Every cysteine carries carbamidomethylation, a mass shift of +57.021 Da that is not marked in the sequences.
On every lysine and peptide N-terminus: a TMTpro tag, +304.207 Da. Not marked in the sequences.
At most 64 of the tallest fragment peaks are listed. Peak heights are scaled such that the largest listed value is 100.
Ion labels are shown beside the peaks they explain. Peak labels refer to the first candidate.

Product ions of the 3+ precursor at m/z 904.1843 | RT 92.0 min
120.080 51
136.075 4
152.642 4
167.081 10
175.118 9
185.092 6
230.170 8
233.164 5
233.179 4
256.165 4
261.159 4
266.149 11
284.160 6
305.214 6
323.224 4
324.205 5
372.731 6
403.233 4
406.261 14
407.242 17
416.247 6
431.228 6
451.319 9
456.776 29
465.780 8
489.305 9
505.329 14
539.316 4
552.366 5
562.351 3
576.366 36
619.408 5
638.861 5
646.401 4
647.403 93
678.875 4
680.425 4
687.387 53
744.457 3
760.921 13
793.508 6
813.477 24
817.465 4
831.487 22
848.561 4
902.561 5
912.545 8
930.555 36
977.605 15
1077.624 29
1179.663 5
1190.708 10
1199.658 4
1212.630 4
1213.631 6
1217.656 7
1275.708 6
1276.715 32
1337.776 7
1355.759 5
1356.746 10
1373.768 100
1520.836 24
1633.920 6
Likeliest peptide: unassigned
Neutral mass: 2709.531 Da

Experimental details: Organism: Homo sapiens. For digestion, trypsin was used. The spectra come from Orbitrap Exploris 480, and fragmentation was by HCD.